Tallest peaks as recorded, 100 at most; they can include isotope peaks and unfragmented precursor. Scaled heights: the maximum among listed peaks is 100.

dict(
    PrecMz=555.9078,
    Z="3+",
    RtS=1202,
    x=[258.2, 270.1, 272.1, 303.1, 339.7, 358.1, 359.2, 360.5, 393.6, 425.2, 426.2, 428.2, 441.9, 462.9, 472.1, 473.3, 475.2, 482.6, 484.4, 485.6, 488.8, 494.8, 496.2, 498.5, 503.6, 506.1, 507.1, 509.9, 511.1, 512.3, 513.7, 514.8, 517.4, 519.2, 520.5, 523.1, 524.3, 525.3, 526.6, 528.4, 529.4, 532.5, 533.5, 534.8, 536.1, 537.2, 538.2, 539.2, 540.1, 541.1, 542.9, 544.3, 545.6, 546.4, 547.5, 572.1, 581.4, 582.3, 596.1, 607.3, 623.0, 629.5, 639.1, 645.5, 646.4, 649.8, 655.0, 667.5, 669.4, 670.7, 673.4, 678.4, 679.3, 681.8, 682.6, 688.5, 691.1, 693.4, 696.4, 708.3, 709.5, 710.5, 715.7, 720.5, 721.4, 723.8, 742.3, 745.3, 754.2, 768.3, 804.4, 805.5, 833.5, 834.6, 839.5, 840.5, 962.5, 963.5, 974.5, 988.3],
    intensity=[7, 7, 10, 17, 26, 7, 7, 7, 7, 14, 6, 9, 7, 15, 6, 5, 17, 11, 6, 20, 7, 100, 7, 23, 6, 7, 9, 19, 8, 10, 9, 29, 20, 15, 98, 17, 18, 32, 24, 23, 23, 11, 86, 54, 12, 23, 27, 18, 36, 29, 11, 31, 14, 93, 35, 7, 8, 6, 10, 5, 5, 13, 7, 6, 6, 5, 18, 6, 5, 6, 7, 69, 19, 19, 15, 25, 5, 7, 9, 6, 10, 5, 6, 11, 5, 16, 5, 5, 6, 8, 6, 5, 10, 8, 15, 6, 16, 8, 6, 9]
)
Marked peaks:
ion	m/z
y3 +SYR	425.2
y4 +V	524.3
y5 +G	581.4
y6 +P	678.4
y12^2+	655.0
b2 +(cam)-YH	358.1
b8	988.3
b8^2+	494.8
b6-H2O	768.3
y6 M+1	679.3
Best hit: (cam)-YHGHSM(ox)SDPGVSYR
Conf.: 65%
Alternative assignments: YH(cam)GHSM(ox)SDPGVSYR (15%)
The peaks do not settle the modification site.
Protein: Pyruvate dehydrogenase E1 component subunit alpha, somatic form, mitochondrial (Pdha1, P35486)
Species: Mus musculus

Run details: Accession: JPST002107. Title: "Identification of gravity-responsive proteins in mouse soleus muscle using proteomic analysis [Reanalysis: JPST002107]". Origin (species): Mus musculus. Proteins were digested with trypsin. Peptides were fragmented with CID and the spectra were recorded on LTQ Orbitrap Elite. Fragments were measured at unit resolution, so match them within 0.5 m/z.